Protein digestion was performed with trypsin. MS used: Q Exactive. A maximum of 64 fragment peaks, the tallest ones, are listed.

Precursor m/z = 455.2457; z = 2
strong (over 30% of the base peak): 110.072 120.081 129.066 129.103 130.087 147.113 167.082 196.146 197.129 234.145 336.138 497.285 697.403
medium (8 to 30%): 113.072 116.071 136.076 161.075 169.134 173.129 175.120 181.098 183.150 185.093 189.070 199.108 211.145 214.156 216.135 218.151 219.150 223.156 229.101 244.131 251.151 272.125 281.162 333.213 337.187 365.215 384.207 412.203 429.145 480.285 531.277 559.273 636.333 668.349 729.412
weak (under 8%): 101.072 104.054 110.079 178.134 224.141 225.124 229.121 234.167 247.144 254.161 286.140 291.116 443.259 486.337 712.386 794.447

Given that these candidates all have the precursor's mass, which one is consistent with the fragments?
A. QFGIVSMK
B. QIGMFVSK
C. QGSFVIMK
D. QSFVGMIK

B, sequence QIGMFVSK.

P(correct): 0.99
Assignments: a_1 = 101.072, Imm-M = 104.054, Imm-F = 120.081, y_1-H2O = 129.103, y_1-NH3 = 130.087, y_1 = 147.113, a_2 = 214.156, y_2-H2O = 216.135, b_2-H2O = 224.141, b_2-NH3 = 225.124, y_2 = 234.145, b_3-H2O = 281.162, y_3 = 333.213, GMF internal = 336.138, b_4-H2O = 412.203, y_4 = 480.285, b_5-H2O = 559.273, y_6 = 668.349